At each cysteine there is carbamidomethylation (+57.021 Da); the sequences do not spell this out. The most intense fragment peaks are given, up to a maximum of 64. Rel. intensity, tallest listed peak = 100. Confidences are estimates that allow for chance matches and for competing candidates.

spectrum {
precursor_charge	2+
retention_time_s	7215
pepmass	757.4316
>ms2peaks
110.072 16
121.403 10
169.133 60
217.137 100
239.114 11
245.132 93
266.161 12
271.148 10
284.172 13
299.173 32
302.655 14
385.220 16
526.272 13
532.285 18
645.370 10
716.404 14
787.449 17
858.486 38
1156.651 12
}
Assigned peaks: {"y2": 284.17, "y3": 385.22, "y4": 532.29, "y5": 645.37, "y6": 716.40, "y7": 787.45, "y8": 858.49, "y11": 1156.65, "b2": 245.13, "y2-H2O": 266.16, "b5-NH3": 526.27, "a2": 217.14, "internal TH": 239.11, "internal LAN": 299.17, "imm(H)": 110.07}
Best match: LMLANLAAALFTHK
Match confidence: 99%
Modified residues: none | Theoretical neutral mass: 1512.8487 Da | Precursor error: -0.0 ppm | Explained intensity: 82% | Cleavages seen: 9 of 13 | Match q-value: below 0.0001 | Residues whose order the peaks leave open: L1-M2, A4-L6, H13-K14

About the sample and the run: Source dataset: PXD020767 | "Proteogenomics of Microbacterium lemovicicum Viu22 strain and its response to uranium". Source species: Microbacterium sp. LEw-1055. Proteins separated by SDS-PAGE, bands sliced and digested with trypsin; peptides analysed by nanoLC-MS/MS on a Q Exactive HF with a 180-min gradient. The sample: strain: Viu22. Proteins were cut into peptides with trypsin. The measurements were made on Q Exactive HF.